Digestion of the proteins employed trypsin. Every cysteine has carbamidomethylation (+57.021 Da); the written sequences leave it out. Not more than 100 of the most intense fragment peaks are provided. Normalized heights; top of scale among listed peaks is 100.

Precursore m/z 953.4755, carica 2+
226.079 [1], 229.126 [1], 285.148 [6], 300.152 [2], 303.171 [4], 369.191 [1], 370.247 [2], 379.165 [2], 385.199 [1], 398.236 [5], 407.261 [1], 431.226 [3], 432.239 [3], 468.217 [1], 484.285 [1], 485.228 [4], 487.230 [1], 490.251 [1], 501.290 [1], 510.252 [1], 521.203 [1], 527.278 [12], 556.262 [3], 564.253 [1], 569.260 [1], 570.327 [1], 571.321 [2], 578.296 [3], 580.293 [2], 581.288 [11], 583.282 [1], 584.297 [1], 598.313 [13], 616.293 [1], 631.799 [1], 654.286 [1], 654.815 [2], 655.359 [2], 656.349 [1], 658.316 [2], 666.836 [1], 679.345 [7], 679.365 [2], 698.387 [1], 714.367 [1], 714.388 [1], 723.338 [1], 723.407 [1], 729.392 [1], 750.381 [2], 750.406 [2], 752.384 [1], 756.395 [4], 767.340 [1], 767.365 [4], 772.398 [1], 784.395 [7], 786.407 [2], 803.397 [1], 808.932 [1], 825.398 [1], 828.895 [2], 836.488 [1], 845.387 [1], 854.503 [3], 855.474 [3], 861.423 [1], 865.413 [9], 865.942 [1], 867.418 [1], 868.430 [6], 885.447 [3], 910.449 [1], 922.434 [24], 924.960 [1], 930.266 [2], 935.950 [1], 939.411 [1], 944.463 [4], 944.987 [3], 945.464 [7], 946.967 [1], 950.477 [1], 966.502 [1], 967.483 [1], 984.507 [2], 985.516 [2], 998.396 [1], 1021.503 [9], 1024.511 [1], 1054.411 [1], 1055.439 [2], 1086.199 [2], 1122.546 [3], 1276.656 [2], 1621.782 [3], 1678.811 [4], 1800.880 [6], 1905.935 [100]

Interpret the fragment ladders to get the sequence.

Charge 2+ and m/z 953.4755 put the neutral mass of the precursor at 1904.936 Da.

y series, C-terminal residue first, counted from water plus a proton (19.018):
y2 303.171: +284.153 = perhaps Q + R (order unknown)
y3 431.226: +128.055 = Q
y4 578.296: +147.070 = F
y5 679.345: +101.049 = T
y6 750.381: +71.036 = A
y7 865.413: +115.032 = D
y8 922.434: +57.021 = G
y9 1021.503: +99.069 = V
y10 1122.546: +101.043 = T
y 1621.782: +499.236 = a gap that this step does not resolve
y 1678.811: +57.029 = G
Subtract the last y ion from the whole peptide (MH+): 227.13 = perhaps A + R, or L/I + N, or Q + V (order unknown)

b ions in order from the N-terminus, measured from a proton (1.007):
b 285.148: +284.141 = perhaps F + H, or Q + R (order unknown)
b 398.236: +113.088 = L/I
b 527.278: +129.042 = E
b 598.313: +71.035 = A
b 784.395: +186.082 = W
b 885.447: +101.052 = T
b 984.507: +99.060 = V

The steps fix [227.13 Da]GLEAWTVGDATFQ[284.153 Da], where a mass stands for residues that they leave open. Each L may be isoleucine.

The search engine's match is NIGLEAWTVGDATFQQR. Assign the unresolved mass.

227.13 Da is NI, whose residues add up to 227.127.
284.153 Da is QR, whose residues add up to 284.160.
Calculated mass 1904.938 Da; observed 1904.936 Da.

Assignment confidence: very strong, 99%
Interpreted peaks: parent at 1905.94; y8 at 922.43; b6 at 598.31; b5 at 527.28; b6-NH3 at 581.29; y9 at 1021.50; y7 at 865.41; b7 at 784.40; y5 at 679.35; b8-NH3 at 868.43; b3 at 285.15; b4 at 398.24; a7 at 756.40; y15 at 1678.81; parent-H2O++ at 944.46; y2 at 303.17; b7-NH3 at 767.37; y4 at 578.30; b8 at 885.45; y3 at 431.23; y14 at 1621.78; y10 at 1122.55; b9 isotope at 985.52; b9 at 984.51; y6 at 750.38; y11++ at 654.82; int GLE at 300.15; b8-H2O at 867.42; b9-NH3 at 967.48; b10-NH3 at 1024.51; b5-NH3 at 510.25; b9-H2O at 966.50